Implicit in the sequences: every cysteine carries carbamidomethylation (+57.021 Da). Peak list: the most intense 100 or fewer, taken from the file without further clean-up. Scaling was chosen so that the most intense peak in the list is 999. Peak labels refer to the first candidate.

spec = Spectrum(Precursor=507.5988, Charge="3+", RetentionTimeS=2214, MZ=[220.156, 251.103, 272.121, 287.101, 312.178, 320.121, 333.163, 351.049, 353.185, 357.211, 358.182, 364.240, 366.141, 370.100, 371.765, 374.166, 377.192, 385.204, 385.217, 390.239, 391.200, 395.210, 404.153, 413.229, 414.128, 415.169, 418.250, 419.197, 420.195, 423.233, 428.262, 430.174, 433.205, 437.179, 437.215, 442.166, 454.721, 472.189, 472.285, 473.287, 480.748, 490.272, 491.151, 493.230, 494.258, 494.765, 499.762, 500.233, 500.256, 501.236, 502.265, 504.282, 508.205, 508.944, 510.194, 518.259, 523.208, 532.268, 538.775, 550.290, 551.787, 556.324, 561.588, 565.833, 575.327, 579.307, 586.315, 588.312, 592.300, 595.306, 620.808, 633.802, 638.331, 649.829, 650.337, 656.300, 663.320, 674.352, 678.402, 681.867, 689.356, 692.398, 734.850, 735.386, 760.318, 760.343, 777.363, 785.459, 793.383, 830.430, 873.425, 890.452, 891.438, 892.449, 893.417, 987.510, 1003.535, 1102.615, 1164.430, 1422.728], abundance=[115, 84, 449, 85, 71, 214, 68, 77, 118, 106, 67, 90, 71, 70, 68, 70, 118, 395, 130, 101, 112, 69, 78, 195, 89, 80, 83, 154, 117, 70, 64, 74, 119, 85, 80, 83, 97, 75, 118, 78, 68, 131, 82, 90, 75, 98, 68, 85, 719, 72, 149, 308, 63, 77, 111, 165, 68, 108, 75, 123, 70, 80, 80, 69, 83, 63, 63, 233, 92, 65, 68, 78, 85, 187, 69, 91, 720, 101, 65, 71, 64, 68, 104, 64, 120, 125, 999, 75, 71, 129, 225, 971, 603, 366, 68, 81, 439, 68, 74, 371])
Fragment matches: y2 312.18, a4 391.20, y3-H2O 395.21, y3 413.23, b4 419.20, y7-NH3++ 437.22, y4 500.26, y8++ 502.27, int(ILNY) 504.28, b5 518.26, y5 663.32, y6-NH3 760.34, y6 777.36, y7-NH3 873.43, y7 890.45, y8 1003.54, y9 1102.62
Call: VFGDVILNYSTHR
Reliability: almost certain
Modified residues: none
Chemical formula: C69H105N19O20
Theoretical neutral mass: 1519.7783 Da
Mass error: -2.5 ppm
Explained intensity: 38%
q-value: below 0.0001
Protein: Small-conductance mechanosensitive channel (mcsS, A0A0H3CDV2)
Organism: Caulobacter vibrioides

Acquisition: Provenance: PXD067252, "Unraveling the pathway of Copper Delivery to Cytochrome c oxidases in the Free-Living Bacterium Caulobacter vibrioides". The material is from Caulobacter vibrioides NA1000. The digest was prepared with trypsin. Tandem mass spectra were obtained on timsTOF Pro.